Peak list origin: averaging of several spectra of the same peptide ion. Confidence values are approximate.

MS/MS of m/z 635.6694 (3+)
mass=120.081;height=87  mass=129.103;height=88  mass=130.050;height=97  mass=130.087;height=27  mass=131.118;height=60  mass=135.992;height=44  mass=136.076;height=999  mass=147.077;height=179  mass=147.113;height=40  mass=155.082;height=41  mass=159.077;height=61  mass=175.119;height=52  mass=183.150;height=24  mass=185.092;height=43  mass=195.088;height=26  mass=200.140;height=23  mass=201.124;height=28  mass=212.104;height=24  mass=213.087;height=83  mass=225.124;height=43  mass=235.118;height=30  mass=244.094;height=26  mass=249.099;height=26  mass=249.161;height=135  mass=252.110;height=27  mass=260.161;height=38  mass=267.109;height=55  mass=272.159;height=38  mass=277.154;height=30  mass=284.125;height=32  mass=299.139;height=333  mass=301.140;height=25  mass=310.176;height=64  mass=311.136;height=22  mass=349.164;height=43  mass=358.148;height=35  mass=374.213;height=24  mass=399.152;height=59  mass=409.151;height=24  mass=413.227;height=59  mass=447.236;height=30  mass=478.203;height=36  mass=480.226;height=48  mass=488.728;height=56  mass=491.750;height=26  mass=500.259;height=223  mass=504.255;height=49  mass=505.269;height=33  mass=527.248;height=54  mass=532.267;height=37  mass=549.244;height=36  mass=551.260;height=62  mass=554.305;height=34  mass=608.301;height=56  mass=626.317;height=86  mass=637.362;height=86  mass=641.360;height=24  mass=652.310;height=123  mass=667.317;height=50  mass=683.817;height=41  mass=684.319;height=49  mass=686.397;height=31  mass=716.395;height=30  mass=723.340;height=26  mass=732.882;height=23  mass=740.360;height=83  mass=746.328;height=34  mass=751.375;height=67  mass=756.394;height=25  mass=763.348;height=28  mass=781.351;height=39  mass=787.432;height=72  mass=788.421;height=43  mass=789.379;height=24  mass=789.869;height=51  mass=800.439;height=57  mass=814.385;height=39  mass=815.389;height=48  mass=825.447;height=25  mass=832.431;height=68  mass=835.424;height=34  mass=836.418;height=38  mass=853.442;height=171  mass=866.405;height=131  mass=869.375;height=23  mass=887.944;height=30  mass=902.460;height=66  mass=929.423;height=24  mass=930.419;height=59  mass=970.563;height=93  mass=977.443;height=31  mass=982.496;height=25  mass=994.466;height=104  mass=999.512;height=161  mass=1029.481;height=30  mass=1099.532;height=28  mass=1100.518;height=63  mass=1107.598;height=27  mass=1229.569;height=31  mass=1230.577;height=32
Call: IQAQLDEHGINAQIQAR
Assignment confidence: 90%
Elemental formula: C80H133N27O27
Calculated mass: 1903.9864 Da
Share of listed intensity explained: 6%
From protein: Ribosomal RNA large subunit methyltransferase M (rlmM, P0ADR6)
Residues whose order the peaks leave open: I1-Q2, A3-Q4, L5-E7, H8-I10, A12-I14, Q15-A16
Fragment annotation: 175.119 = y1, 225.124 = b2-NH3, 374.213 = y3, 554.305 = y10²⁺, 686.397 = y6, 732.882 = y13²⁺, 800.439 = y7, 832.431 = y15²⁺, 887.944 = y16-NH3²⁺, 1107.598 = y10

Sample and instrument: The sample derives from Escherichia coli. Fragmentation was done with HCD.